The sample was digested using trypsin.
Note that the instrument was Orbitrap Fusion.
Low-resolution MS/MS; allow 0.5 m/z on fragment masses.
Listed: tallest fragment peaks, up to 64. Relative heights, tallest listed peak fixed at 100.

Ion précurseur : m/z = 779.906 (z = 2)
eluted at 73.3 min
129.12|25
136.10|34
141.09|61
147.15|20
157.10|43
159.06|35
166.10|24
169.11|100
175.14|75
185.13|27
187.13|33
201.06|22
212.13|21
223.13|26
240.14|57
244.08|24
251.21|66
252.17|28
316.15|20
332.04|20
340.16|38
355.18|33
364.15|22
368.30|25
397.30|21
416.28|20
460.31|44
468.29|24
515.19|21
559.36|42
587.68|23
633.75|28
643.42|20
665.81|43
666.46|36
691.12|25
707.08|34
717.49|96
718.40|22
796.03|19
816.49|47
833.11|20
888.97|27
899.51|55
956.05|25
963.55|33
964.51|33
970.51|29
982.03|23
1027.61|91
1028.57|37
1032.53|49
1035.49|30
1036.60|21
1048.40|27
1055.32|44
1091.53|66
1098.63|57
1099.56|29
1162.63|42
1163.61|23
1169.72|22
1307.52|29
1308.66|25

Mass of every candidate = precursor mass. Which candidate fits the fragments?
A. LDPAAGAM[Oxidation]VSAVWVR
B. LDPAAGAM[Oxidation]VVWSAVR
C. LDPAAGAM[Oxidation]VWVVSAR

Which one? A, LDPAAGAM[Oxidation]VSAVWVR. Matches among the b and y ions: 12 for A, 9 for B and 10 for C.

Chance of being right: 99%
Explained peaks: y6 (717.49) | y1 (175.14) | y10 (1091.53) | y7 (816.49) | y3 (460.31) | y13^2 (665.81) | y1-18 (157.10) | y11 (1162.63) | y4 (559.36) | immonium W (159.06) | y8 (963.55) | b5 (468.29) | y11 isotope (1163.61) | y6 isotope (718.40) | a2 (201.06) | b4 (397.30) | b2-17 (212.13)